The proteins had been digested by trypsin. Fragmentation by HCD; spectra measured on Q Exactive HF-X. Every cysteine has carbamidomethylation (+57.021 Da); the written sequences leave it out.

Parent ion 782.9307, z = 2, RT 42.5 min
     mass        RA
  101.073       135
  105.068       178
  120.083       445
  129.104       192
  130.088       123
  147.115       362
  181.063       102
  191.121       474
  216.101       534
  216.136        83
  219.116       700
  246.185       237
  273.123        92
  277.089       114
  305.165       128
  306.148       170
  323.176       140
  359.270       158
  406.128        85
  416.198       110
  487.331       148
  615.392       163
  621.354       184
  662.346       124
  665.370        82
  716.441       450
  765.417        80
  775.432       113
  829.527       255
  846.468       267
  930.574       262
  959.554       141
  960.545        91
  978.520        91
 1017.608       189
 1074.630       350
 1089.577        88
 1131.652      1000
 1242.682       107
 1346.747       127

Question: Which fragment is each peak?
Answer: y1 (147.12); y2 (246.19); y3 (359.27); y4 (487.33); y5 (615.39); y6 (716.44); y7 (829.53); y8 (930.57); y9 (1017.61); y10 (1074.63); y11 (1131.65); y13 (1346.75); b2 (219.12); b3 (306.15); y1-H2O (129.10); y1-NH3 (130.09); y12-NH3 (1242.68); y12-H2O 2+ (621.35); b4-H2O (416.20); a2 (191.12); SQ internal (216.10); SQG internal (273.12); Imm-Q (101.07); Imm-F (120.08)

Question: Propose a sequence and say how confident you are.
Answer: FASQGGSTLTQQLVK
Confidence: very strong

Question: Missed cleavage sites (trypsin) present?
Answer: There are none.

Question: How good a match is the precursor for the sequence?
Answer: Theoretical m/z = 782.9201, thus error = +13.5 ppm.